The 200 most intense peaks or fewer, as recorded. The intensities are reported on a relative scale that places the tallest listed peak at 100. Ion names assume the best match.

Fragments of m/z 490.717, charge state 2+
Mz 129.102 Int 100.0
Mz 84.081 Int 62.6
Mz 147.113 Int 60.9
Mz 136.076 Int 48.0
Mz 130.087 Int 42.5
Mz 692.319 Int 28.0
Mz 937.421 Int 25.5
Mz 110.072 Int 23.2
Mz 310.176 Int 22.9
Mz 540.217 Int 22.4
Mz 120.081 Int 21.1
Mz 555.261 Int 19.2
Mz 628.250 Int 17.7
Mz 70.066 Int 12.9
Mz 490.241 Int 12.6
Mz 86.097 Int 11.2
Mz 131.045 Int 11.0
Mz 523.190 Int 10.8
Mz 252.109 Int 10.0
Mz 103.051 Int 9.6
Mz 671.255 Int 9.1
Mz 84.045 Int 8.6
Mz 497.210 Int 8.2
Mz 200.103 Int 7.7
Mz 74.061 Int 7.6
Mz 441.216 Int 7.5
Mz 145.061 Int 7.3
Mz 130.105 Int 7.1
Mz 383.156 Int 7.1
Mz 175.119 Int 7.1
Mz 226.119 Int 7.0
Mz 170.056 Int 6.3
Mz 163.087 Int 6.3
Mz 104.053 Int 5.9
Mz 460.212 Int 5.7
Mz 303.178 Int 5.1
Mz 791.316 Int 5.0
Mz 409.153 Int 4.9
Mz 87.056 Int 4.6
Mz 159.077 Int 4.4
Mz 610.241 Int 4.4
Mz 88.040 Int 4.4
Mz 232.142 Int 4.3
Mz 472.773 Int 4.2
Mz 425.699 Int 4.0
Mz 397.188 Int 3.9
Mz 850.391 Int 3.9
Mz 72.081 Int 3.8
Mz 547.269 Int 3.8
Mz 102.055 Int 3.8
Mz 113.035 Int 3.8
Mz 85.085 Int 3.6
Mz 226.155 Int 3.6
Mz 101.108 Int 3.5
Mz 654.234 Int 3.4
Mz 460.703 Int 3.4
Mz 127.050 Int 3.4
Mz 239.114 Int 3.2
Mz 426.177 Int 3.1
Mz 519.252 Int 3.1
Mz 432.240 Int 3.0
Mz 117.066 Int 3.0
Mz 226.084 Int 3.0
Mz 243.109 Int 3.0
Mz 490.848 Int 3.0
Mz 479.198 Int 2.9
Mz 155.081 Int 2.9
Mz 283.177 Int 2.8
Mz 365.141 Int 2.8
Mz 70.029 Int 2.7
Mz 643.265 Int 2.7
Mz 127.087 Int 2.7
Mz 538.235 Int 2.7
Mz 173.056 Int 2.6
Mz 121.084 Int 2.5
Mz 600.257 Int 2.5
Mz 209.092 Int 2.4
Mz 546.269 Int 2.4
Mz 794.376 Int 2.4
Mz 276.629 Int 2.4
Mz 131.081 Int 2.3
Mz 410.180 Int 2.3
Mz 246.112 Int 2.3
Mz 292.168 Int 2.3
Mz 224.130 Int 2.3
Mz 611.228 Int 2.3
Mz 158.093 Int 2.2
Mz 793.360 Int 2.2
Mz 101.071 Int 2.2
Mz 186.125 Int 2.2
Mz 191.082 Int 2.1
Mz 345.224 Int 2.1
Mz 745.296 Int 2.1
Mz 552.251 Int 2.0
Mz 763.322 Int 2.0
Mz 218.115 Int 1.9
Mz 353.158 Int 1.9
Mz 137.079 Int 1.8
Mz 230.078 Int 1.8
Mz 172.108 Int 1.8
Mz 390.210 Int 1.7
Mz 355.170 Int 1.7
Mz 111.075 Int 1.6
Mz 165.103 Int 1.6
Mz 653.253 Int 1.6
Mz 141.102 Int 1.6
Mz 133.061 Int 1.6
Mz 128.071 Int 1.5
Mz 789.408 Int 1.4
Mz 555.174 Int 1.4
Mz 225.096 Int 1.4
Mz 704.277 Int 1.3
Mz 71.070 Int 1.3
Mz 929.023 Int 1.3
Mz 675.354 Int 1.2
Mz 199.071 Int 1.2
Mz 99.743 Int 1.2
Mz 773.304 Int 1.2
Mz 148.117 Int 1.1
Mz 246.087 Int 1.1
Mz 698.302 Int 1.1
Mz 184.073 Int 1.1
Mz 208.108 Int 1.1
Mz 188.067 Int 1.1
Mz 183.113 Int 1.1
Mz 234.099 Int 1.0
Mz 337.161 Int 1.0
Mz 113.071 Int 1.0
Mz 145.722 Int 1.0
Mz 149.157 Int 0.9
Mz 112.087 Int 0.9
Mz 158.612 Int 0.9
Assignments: 147.113 -> y1 +K; 310.176 -> y2 +Y; 441.216 -> y3 +M; 555.261 -> y4 +N; 692.319 -> y5 +H; 793.360 -> y6 +T; 397.188 -> y6^2+; 850.391 -> y7 +G; 425.699 -> y7^2+; 131.045 -> b1 +(carb)-S; 188.067 -> b2 +G; 426.177 -> b4 +TH; 540.217 -> b5 +N; 671.255 -> b6 +M; 129.102 -> y1-H2O; 130.087 -> y1-NH3; 292.168 -> y2-H2O; 538.235 -> y4-NH3; 170.056 -> b2-H2O; 523.190 -> b5-NH3; 653.253 -> b6-H2O; 654.234 -> b6-NH3; 409.153 -> b7-NH3^2+; 103.051 -> a1; 643.265 -> a6; 131.081 -> int. GT-CO; 159.077 -> int. GT; 239.114 -> int. TH; 252.109 -> int. HN; 353.158 -> int. THN; 410.180 -> int. GTHN; 74.061 -> T immonium; 84.081 -> K-NH3 immonium; 87.056 -> N immonium; 101.108 -> K immonium; 110.072 -> H immonium; 136.076 -> Y immonium; 85.085 -> K-NH3 immonium isotope; 111.075 -> H immonium isotope; 130.105 -> y1-H2O isotope; 137.079 -> Y immonium isotope; 148.117 -> y1 isotope
Call: (carb)-SGTHNMYK, probability 90%
Modified residues: carbamylation on the N-terminus | Backbone bonds with an ion: 7 of 7 | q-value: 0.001 | Measured neutral mass: 979.419 Da

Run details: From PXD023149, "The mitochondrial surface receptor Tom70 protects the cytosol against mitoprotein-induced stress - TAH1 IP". Origin (species): Saccharomyces cerevisiae. Digestion protease: trypsin. MS used: Q Exactive HF. These are deconvoluted peaks, so an ion of higher charge, the precursor included, can appear at its 1+ m/z.